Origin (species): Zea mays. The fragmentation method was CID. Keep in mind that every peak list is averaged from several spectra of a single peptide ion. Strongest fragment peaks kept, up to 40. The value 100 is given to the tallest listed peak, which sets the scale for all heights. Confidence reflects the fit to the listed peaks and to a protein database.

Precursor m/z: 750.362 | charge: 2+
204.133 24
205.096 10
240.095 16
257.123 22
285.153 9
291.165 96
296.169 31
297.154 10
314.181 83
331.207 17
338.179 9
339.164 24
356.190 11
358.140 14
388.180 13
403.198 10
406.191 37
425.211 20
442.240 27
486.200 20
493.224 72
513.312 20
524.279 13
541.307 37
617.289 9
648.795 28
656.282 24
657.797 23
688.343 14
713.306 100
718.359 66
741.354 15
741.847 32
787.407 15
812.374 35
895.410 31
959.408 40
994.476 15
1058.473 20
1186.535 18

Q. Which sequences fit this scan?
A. GKQQVM(ox)VGYSDSGK (0.99)

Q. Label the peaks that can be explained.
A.
ion	m/z
y2	204.133
int. QQ	257.123
y3	291.165
b3-H2O	296.169
b3-NH3	297.154
b3	314.181
int. QQV	356.190
y4-H2O	388.180
int. VM(ox)VG	403.198
y4	406.191
b4-NH3	425.211
b4	442.240
y5	493.224
a5	513.312
b5-NH3	524.279
b5	541.307
b12²⁺	648.795
y6	656.282
y12²⁺	657.797
b6	688.343
y7	713.306
prec-CH4SO²⁺	718.359
prec-H2O²⁺	741.354
prec-NH3²⁺	741.847
b7	787.407
y8	812.374
y9-CH4SO	895.410
y9	959.408
y10-CH4SO	994.476
y10	1058.473
y11	1186.535

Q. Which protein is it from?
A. Phosphoenolpyruvate carboxylase 1 (PEP1, P04711), residues 593 to 606.

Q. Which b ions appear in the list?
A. b3, b4, b5, b6, b7 and b12.

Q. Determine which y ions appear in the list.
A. y2, y3, y4, y5, y6, y7, y8, y9, y10, y11 and y12.